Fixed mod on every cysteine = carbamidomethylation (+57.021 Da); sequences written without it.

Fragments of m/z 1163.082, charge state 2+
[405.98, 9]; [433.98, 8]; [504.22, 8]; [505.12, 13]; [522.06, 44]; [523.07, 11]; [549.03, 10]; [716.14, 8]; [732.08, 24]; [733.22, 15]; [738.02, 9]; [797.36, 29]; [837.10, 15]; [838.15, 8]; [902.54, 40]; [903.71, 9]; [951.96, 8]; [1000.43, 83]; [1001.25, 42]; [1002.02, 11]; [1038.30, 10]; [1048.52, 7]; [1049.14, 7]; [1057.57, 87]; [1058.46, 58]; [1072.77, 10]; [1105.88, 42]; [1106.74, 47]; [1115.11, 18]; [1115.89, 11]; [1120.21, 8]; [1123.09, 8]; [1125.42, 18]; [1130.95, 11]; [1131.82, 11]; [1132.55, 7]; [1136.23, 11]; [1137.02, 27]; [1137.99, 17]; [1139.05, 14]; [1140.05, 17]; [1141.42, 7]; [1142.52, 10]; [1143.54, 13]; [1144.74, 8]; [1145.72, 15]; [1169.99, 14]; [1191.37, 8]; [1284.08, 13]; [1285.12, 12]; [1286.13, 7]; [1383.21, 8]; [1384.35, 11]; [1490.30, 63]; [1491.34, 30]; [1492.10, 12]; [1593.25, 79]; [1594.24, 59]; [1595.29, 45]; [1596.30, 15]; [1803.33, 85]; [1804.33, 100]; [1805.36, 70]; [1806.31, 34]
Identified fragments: [(797.36, "y14++"), (902.54, "y16++"), (951.96, "y17++"), (1000.43, "y18++"), (1057.57, "y19++"), (522.06, "b5+"), (1048.52, "y19-H2O++"), (504.22, "b5-H2O+"), (523.07, "b5+ iso1")]
Peptide call: NPNPVPIPLVDMNYLVDSDGR (high)
Modified residues: none | Elemental formula: C102H161N27O33S | Intensity explained: 20% | Bonds covered: 5 of 20

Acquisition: Protease used: trypsin. Fragmented by CID. Fragment m/z values are accurate only to about 0.5.